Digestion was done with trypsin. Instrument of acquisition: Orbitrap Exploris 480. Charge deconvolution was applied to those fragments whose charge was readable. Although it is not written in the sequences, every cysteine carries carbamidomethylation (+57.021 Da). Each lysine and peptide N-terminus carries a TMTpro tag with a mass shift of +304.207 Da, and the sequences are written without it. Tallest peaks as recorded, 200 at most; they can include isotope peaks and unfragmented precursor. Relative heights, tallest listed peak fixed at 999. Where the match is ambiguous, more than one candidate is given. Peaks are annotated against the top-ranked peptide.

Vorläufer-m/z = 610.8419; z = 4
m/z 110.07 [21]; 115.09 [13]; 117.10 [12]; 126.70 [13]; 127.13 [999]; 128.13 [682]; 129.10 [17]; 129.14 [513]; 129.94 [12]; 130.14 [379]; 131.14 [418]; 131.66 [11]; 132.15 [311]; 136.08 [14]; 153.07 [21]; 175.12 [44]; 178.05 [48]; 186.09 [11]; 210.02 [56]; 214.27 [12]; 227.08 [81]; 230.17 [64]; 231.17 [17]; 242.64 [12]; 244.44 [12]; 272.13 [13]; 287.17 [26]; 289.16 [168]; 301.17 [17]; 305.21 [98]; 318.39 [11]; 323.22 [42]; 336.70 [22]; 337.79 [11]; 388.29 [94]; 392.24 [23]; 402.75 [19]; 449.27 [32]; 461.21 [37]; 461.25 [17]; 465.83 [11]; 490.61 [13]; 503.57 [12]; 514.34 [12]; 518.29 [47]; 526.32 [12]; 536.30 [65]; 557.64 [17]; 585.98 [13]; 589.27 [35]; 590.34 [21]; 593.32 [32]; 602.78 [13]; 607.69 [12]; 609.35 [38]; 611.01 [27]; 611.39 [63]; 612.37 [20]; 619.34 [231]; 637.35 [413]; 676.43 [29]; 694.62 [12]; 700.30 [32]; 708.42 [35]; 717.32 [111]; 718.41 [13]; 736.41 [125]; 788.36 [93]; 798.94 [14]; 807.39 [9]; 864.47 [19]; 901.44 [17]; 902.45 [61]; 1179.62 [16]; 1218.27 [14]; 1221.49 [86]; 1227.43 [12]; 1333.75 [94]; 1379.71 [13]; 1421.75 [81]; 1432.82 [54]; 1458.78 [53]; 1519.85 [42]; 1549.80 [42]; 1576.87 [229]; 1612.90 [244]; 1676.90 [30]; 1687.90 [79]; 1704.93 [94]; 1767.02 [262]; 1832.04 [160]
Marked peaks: 127.13 (tag reporter), 128.13 (tag reporter), 129.14 (tag reporter), 131.14 (tag reporter), 637.35 (b4+), 130.14 (tag reporter), 132.15 (tag reporter), 619.34 (b4-H2O+), 1576.87 (y12+), 289.16 (y2+), 736.41 (b5+), 717.32 (y6+), 305.21 (tag ion), 1333.75 (y9+), 1704.93 (y13+), 788.36 (y7+), 1687.90 (y13-NH3+), 536.30 (b3+), 1432.82 (y10+), 518.29 (b3-H2O+), 175.12 (y1+), 1519.85 (y11+), 609.35 (a4+), 461.21 (y4+), 589.27 (y5+), 708.42 (a5+), 449.27 (b2+), 700.30 (y6-NH3+), 676.43 (internal GSVK), 392.24 (b1+), 864.47 (b6+), 901.44 (y8+), 272.13 (y2-NH3+), 718.41 (b5-H2O+), 186.09 (internal QG)
First choice: SGSTVQGSVKLAQQGDNR
How sure: 0.99
PTMs: only the fixed ones; Elemental formula: C89[13C]14H176N28[15N]4O35; Share of listed intensity explained: 73%